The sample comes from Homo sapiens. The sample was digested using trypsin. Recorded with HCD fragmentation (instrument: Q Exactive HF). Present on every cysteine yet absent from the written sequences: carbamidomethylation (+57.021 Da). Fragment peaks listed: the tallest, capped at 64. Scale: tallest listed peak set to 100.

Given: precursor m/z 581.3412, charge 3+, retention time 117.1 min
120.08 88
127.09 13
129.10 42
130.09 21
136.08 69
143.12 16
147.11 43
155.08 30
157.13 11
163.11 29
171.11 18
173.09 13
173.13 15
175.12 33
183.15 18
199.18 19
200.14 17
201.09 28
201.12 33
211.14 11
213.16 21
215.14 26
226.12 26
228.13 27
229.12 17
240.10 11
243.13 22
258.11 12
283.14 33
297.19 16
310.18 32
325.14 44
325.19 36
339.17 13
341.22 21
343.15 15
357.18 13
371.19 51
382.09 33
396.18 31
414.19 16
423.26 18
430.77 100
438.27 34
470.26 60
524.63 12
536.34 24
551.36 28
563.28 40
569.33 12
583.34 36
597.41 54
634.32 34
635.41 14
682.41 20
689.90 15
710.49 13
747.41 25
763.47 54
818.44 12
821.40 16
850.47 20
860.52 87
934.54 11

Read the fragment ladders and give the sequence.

At charge 3+, a precursor m/z of 581.3412 gives a neutral mass of 1741.002 Da.

y ladder, read from the C-terminal end, beginning with water plus a proton (19.018):
y1 147.11: +128.09 = K
y2 310.18: +163.07 = Y
y3 423.26: +113.08 = L/I
y4 536.34: +113.08 = L/I
y5 635.41: +99.07 = V
y? 763.47: +128.06 = a gap that fits Q, or A + G (order open)
y? 860.52: +97.05 = P
Step from the final y ion to the whole peptide (MH+): 881.49 = an unresolved gap

b-ion series, N-terminus onward, starting at 1.007 (a proton):
b2 243.13: +242.12 = a gap that fits E + L/I, or K + N (order open)
b3 371.19: +128.06 = Q
b4 470.26: +99.07 = V
b5 583.34: +113.08 = L/I
b6 682.41: +99.07 = V

b 682.41 plus y 860.52 differs from the neutral mass plus two protons by 200.09 = a gap that fits A + E (order open)

Partial sequence: {242.12}QVLV{200.09}P{128.06}VLLYK. L is written for L/I.

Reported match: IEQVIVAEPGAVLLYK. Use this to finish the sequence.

The gap of 242.12 is IE, calculated 242.127.
The gap of 200.09 is AE, calculated 200.080.
The gap of 128.06 is GA, calculated 128.059.
Its calculated mass is 1741.003 Da, and the precursor gives 1741.002.

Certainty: confident
Assigned peaks: 147.11 [y(1)], 310.18 [y(2)], 423.26 [y(3)], 536.34 [y(4)], 635.41 [y(5)], 763.47 [y(7)], 860.52 [y(8)], 430.77 [y(8) 2+], 243.13 [b(2)], 371.19 [b(3)], 470.26 [b(4)], 583.34 [b(5)], 682.41 [b(6)], 129.10 [y(1)-H2O], 130.09 [y(1)-NH3], 215.14 [a(2)], 226.12 [internal-PGA], 228.13 [internal-GAV], 325.19 [internal-PGAV], 339.17 [internal-EQV-H2O], 341.22 [internal-QVI], 357.18 [internal-EQV], 438.27 [internal-PGAVL], 551.36 [internal-PGAVLL], 136.08 [immonium Y]